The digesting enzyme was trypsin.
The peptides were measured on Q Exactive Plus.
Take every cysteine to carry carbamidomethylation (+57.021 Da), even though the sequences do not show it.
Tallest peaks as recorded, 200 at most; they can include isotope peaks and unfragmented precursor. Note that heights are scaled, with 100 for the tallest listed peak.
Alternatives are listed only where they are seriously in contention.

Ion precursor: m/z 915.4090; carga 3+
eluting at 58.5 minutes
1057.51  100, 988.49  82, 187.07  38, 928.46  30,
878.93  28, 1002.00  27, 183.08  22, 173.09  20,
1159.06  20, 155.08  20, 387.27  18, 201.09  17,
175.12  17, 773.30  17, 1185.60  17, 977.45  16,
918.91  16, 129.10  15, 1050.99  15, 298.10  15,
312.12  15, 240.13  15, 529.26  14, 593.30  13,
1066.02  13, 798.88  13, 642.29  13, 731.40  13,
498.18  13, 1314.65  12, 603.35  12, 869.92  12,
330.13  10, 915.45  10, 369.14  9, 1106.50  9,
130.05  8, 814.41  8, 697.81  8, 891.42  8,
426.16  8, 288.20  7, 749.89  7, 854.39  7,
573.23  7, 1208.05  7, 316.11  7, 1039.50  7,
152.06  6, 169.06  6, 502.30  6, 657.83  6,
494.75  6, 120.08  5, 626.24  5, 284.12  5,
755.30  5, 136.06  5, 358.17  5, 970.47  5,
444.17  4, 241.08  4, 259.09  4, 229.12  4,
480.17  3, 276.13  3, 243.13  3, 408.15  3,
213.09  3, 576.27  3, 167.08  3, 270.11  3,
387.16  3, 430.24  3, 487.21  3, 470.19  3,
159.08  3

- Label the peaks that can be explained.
  120.08 → imm(F)
159.08 → int. EG-CO
169.06 → int. EG-H2O
173.09 → a(2)
175.12 → y(1)
183.08 → b(2)-H2O
187.07 → int. EG
201.09 → b(2)
229.12 → int. VE
241.08 → int. EE-H2O
243.13 → int. LE
259.09 → int. EE
276.13 → int. QF
288.20 → y(2)
312.12 → b(3)-H2O
330.13 → b(3)
369.14 → b(4)-H2O
387.27 → y(3)
444.17 → int. EGEQ
494.75 → y(8)²⁺
498.18 → b(5)-H2O
502.30 → y(4)
529.26 → y(9)-H3PO4²⁺
593.30 → y(10)-H3PO4²⁺
603.35 → y(5)
626.24 → b(6)-H2O
642.29 → y(10)²⁺
657.83 → y(11)-H3PO4²⁺
697.81 → y(11)-H2O²⁺
731.40 → y(6)
749.89 → y(13)-H3PO4²⁺
773.30 → b(7)-H2O
798.88 → y(13)²⁺
814.41 → y(14)-H3PO4²⁺
854.39 → y(14)-H2O²⁺
878.93 → y(15)-H3PO4²⁺
918.91 → y(15)-H2O²⁺
928.46 → y(16)-H3PO4²⁺
970.47 → y(8)-H2O
977.45 → y(16)²⁺
988.49 → y(8)
1002.00 → y(17)-H3PO4²⁺
1050.99 → y(17)²⁺
1057.51 → y(9)-H3PO4
1066.02 → y(18)-H3PO4²⁺
1106.50 → y(18)-NH3²⁺
1159.06 → y(20)-H3PO4²⁺
1185.60 → y(10)-H3PO4
1208.05 → y(20)²⁺
1314.65 → y(11)-H3PO4

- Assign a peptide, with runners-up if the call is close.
  EAEGEQFVEEALEKS[Phospho]PCQTDVLR (99%)

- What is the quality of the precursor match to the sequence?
  Calculated m/z 915.4089 implies an error of +0.1 ppm.

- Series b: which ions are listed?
  b2 and b3.